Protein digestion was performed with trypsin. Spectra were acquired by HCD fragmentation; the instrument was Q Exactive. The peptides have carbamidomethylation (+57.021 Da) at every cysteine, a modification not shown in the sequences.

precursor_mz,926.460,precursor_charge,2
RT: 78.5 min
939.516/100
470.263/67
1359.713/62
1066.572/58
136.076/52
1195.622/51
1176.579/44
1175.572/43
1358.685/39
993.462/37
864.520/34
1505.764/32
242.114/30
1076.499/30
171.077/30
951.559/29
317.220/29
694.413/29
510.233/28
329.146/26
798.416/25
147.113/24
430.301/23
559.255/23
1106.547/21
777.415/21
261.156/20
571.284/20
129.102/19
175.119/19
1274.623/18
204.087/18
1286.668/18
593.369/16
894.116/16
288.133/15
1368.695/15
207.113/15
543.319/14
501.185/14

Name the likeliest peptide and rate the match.
- TSASFYEDSGITYLGIK - 0.99

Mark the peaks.
147.113	y1
317.220	y3
430.301	y4
593.369	y5
694.413	y6
864.520	y8
951.559	y9
1066.572	y10
1195.622	y11
1358.685	y12
1505.764	y13
129.102	y1-H2O
171.077	b2-H2O
242.114	b3-H2O
329.146	b4-H2O
136.076	Imm-Y

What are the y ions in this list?
y1, y3, y4, y5, y6, y8, y9, y10, y11, y12 and y13.

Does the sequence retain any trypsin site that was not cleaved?
Missed cleavages: none.